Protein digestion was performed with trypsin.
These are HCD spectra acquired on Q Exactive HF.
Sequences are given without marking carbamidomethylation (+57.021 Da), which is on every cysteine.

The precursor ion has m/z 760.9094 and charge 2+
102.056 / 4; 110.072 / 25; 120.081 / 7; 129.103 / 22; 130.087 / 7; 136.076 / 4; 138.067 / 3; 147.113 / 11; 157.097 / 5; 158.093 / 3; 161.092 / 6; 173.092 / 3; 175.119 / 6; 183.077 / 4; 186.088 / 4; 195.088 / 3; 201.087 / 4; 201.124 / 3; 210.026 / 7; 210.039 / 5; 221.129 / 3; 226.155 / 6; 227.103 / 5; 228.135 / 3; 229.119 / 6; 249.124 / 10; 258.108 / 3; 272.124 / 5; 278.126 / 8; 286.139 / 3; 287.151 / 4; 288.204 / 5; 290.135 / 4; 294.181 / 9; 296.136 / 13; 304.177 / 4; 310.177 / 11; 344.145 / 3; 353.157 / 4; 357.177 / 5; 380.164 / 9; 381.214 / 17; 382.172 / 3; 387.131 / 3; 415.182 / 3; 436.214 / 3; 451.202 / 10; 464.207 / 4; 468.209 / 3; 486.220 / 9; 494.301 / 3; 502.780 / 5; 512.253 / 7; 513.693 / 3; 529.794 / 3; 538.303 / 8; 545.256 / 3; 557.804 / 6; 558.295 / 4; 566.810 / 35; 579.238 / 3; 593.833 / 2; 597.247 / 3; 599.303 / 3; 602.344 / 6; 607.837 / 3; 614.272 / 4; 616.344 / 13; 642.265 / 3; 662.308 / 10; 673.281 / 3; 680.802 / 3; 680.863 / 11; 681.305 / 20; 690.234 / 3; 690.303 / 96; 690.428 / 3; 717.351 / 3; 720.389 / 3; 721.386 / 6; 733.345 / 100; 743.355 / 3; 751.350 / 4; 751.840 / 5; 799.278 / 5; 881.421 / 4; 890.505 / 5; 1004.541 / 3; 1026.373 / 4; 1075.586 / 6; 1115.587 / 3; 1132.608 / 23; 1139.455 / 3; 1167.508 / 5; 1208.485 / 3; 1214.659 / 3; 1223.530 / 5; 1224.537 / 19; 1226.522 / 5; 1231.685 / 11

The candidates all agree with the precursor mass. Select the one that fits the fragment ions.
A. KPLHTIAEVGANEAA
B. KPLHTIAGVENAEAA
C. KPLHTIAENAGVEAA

Answer: C, KPLHTIAENAGVEAA.

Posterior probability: 99%
Explained peaks: immonium E 102.056 | immonium H 110.072 | y2 161.092 | b2 226.155 | internal AGV 228.135 | y3-H2O 272.124 | internal GVE 286.139 | y3 290.135 | internal AGVE 357.177 | b9 2+ 502.780 | b10-NH3 2+ 529.794 | b10 2+ 538.303 | b11-H2O 2+ 557.804 | b11-NH3 2+ 558.295 | b11 2+ 566.810 | b12-NH3 2+ 607.837 | y7-NH3 614.272 | b12 2+ 616.344 | b13 2+ 680.863 | b6 690.428 | b8 890.505 | b9 1004.541 | b10 1075.586 | b11-NH3 1115.587 | b11 1132.608 | b12-NH3 1214.659 | b12 1231.685